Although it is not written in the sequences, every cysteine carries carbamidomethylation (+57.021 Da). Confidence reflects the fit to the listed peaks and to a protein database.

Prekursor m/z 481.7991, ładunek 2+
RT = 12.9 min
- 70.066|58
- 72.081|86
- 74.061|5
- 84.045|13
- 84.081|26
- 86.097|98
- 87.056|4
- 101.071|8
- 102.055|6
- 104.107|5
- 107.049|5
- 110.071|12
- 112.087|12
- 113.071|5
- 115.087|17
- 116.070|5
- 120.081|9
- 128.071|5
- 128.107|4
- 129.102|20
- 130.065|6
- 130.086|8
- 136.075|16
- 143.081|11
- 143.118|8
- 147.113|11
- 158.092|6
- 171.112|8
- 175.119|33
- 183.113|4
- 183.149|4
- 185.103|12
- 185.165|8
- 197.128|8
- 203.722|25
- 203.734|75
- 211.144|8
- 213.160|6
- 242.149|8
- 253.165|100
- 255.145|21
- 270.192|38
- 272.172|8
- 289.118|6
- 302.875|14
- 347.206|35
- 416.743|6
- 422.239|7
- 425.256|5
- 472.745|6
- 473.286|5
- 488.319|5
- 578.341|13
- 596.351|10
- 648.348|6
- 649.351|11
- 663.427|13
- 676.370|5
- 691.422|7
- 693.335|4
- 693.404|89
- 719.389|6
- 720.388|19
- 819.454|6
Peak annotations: {"70.066": "P immonium", "86.097": "L/I immonium", "87.056": "N immonium", "112.087": "R-NH3 immonium", "158.092": "y1-NH3", "175.119": "y1", "183.149": "IP-CO internal", "211.144": "IP internal", "253.165": "b2-NH3", "255.145": "y2-NH3", "270.192": "b2", "272.172": "y2", "347.206": "y6++", "416.743": "y7-NH3++", "422.239": "PPNI internal", "425.256": "y7++", "473.286": "prec-NH3++", "578.341": "b5", "596.351": "y5", "663.427": "a6", "676.370": "y6-NH3", "691.422": "b6", "693.404": "y6"}
Interpretation: LRPPNIPR [near certain, 99%]
PTMs: none | Elemental formula: C43H75N15O10 | Calculated mass: 961.5821 Da | Mass error: +1.6 ppm | Intensity explained: 53% | Source protein: Actin-binding LIM protein 1 (Ablim1, Q8K4G5) | Observed mass: 961.584 Da

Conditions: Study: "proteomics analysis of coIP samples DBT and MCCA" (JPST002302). Organism(s): Mus musculus. Experimental condition: treatment: IgG control pull-down. Peptides were produced with trypsin as the protease. The spectra come from Q Exactive, and fragmentation was by HCD.